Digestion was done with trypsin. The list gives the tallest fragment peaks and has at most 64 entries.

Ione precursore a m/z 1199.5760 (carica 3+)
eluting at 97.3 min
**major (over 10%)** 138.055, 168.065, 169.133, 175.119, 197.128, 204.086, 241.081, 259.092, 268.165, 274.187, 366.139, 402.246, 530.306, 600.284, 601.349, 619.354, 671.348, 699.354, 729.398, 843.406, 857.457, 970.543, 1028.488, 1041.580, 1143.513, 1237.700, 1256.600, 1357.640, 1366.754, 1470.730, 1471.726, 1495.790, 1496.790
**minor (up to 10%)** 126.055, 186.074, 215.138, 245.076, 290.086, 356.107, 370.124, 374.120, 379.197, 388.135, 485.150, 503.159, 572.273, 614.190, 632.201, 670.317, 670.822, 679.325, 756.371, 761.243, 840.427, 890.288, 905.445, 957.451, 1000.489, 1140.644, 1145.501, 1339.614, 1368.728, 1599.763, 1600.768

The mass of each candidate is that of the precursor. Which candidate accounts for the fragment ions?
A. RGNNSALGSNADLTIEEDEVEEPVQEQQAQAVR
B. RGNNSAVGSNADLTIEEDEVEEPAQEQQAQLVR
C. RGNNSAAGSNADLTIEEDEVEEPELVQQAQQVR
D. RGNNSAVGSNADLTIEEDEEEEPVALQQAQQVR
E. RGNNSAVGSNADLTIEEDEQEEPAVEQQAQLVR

The answer is D.

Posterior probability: 99%
Marked peaks:
ion	m/z
internal PV-CO	169.133
y1	175.119
internal PV	197.128
internal LT	215.138
internal EE-H2O	241.081
internal ED	245.076
internal EE	259.092
internal PVA	268.165
y2	274.187
internal EED-H2O	356.107
internal EEE-H2O	370.124
internal EED	374.120
internal EEE	388.135
y3	402.246
internal EEDE	503.159
y4	530.306
b6	600.284
y11(2+)	619.354
b14-H2O(2+)	670.317
b14-H2O(2+)+i	670.822
b14(2+)	679.325
b7	699.354
y6	729.398
b8	756.371
y7-NH3	840.427
b9	843.406
y7	857.457
b10	957.451
y8	970.543
a11	1000.489
b11	1028.488
y9	1041.580
y10	1140.644
b12	1143.513
y11	1237.700
b13	1256.600
b14	1357.640
y12	1366.754
b15	1470.730
b15+i	1471.726
y13	1495.790
y13+i	1496.790
b16	1599.763
b16+i	1600.768